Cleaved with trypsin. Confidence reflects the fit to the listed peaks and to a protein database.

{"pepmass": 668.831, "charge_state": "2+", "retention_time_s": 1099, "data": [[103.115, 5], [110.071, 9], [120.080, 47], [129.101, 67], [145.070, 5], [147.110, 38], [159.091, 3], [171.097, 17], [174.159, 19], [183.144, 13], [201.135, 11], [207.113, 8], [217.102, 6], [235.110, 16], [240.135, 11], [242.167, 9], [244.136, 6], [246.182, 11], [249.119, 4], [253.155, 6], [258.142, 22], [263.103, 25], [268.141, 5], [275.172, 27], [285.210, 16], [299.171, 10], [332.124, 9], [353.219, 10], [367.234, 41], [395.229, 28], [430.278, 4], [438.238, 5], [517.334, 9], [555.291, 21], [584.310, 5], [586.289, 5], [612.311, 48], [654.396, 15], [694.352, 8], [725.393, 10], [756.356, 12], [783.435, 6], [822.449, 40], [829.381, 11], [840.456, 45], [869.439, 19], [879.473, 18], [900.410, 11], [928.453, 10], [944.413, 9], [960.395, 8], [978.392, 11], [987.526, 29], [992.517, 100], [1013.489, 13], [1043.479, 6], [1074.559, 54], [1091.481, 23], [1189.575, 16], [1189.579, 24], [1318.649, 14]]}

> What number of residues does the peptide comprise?
Residues: 12.

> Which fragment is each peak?
y1 +K at 147.11 | y2 +V at 246.18 | y5 +SAL at 517.33 | y6 +H at 654.40 | y7 +E at 783.44 | y8 +G at 840.46 | y9 +F at 987.53 | y10 +S at 1074.56 | y11 +D at 1189.58 | b2 +FD at 263.10 | b9 at 978.39 | b10 +L at 1091.48 | y1-H2O at 129.10 | y8-H2O at 822.45 | y11-H2O++ at 586.29 | b3-H2O at 332.12 | b9-H2O at 960.40 | a2 at 235.11 | immonium H at 110.07 | immonium F at 120.08

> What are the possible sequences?
FDSFGEHSALVK (0.99)

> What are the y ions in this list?
y1, y2, y5, y6, y7, y8, y9, y10 and y11.

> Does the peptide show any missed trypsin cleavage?
The peptide contains none.

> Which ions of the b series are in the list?
b2, b9 and b10.